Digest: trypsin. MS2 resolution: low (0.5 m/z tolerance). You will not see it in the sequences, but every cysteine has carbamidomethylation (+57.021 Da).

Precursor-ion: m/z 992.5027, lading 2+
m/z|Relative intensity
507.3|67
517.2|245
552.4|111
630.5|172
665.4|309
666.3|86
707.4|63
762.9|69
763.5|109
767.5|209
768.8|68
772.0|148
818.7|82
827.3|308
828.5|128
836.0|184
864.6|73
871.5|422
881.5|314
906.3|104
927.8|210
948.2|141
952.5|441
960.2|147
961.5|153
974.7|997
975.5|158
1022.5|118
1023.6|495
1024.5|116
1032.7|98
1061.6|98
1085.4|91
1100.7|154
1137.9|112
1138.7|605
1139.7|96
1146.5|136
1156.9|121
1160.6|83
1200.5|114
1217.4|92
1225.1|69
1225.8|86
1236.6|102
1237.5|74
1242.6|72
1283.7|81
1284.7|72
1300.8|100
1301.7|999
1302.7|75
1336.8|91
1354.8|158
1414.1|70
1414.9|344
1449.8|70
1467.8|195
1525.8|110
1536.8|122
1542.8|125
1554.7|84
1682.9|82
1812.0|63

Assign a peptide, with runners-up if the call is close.
ELAQQLYDAANHLSQFK(+8), 0.99

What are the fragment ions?
517.2: y4
552.4: b5-H2O
630.5: y5
665.4: b6-H2O
762.9: y13-H2O^2
767.5: y6
772.0: y13^2
836.0: y14^2
864.6: y7-NH3
871.5: y15^2
881.5: y7
952.5: y8
961.5: b8
1023.6: y9
1024.5: y9 M+1
1032.7: b9
1138.7: y10
1139.7: y10 M+1
1283.7: y11-H2O
1301.7: y11
1302.7: y11 M+1
1354.8: b12
1414.9: y12
1449.8: b13-H2O
1467.8: b13
1525.8: y13-NH3
1536.8: b14-H2O
1542.8: y13
1554.7: b14
1682.9: b15
1812.0: b16-H2O